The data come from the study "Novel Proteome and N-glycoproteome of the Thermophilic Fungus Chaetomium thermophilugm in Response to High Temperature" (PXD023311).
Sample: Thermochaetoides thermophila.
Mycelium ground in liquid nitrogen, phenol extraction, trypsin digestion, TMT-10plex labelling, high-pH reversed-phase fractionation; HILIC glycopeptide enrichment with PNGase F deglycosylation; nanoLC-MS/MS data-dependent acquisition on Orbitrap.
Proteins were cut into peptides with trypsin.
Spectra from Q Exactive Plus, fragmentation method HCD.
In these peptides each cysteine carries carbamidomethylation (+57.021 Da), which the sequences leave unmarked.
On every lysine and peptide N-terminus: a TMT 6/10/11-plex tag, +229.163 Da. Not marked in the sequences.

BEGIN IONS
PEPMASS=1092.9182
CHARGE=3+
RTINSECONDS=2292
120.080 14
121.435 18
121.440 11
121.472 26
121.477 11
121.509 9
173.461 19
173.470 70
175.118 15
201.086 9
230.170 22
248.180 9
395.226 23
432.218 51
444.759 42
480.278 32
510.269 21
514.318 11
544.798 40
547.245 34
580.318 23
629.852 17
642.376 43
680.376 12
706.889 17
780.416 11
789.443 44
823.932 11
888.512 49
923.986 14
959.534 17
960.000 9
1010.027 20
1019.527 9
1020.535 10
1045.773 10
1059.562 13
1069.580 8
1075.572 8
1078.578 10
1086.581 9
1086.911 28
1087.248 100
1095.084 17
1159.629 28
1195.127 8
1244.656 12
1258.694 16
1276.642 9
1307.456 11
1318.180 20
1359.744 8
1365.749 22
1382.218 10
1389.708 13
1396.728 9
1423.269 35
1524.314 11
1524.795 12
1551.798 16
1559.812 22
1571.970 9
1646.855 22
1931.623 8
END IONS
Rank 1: GGGLQFVAEAVTASLSGLLQEKDDQER (near certain)
Elemental formula: C136[13C]8H236N36[15N]2O48 | Theoretical neutral mass: 3275.7403 Da | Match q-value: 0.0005 | Protein match: Protein kinase domain-containing protein (CTHT_0042880, G0SAN2) | Organism: Chaetomium thermophilum | Precursor neutral mass: 3275.733 Da | Order taken from the database: G1-L4, A8-E9, S14-L15, G17-L18, Q20-E21, K22-D23, Q25-E26
Explained peaks: p-17^3+ (1087.248); y3 (432.218); b7 (888.512); b6 (789.443); b5 (642.376); b24^2+ (1423.269); y4 (547.245); p-18^3+ (1086.911); b10 (1159.629); whole tag (230.170); b23^2+ (1365.749); y12 (1646.855); y11 (1559.812); y6^2+ (510.269); y22^2+ (1318.180); y16^2+ (1010.027); y18^2+ (1095.084); b11 (1258.694); y1 (175.118); immonium F (120.080); y14^2+ (923.986); y9 (1389.708); y17^2+ (1059.562); y21^2+ (1244.656); y12^2+ (823.932); y11^2+ (780.416); b4 (514.318); y6 isotope (1020.535); y23^2+ (1382.218); y6 (1019.527); y8 (1276.642); int. AE (201.086); b12 (1359.744); y20^2+ (1195.127)